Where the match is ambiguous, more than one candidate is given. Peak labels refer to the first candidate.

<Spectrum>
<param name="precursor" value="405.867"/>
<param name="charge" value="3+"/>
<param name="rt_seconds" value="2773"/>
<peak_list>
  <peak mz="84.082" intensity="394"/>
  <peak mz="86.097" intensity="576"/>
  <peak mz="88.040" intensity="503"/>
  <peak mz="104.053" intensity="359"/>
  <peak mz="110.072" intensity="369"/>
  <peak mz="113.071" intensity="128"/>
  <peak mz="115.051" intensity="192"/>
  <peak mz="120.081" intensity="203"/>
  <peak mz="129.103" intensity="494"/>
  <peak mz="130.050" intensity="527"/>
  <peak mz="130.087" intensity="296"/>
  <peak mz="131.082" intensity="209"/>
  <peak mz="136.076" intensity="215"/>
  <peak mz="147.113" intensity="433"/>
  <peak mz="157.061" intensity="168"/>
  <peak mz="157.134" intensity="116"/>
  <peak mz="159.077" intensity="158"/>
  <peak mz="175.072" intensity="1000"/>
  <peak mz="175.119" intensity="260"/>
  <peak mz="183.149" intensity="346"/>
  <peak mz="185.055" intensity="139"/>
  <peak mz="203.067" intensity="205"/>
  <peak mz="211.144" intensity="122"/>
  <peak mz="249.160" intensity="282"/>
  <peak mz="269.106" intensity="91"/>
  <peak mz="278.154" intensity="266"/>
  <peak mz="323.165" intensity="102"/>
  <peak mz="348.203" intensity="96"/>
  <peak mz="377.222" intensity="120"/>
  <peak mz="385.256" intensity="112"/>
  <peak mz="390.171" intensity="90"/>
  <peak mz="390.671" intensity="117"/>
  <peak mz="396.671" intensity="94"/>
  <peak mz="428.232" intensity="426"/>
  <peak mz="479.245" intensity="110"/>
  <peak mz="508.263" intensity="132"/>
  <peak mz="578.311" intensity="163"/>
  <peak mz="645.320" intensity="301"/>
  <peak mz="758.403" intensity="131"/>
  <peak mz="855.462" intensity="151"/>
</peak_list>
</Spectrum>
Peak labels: y1 = 147.113; y2 = 278.154; y3 = 377.222; y4 = 508.263; y5 = 645.320; y5(2+) = 323.165; y6 = 758.403; y7 = 855.462; y7(2+) = 428.232; b2 = 203.067; y1-H2O = 129.103; y1-NH3 = 130.087; b2-H2O = 185.055; a1 = 88.040; a2 = 175.072; int. GT-CO = 131.082; int. GT = 159.077; int. PL-CO = 183.149; int. PL = 211.144; int. HM = 269.106; int. PLH = 348.203; int. PLHM = 479.245; int. PLHMV = 578.311; imm K-NH3 = 84.082; imm L/I = 86.097; imm M = 104.053; imm H = 110.072
Matches: {"DSGTPLHMVMK": 0.99}
Modifications: none | Elemental formula: C51H86N14O16S2 | Monoisotopic mass: 1214.5788 Da | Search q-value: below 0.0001 | Protein: Chaperone protein DnaK (dnaK, A1B4E9) | Location: 285-295 | Organism: Paracoccus denitrificans | Order taken from the database: D1-S2, G3-T4

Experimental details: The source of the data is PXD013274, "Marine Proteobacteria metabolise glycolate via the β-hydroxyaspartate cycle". This sample is of Paracoccus denitrificans PD1222 origin. Sample details: strain: PD1222; material: cells; time: mid-exponential phase; extract: SDS lysate, tryptic peptides (SP3). Digestion: trypsin. Instrument used: Q Exactive.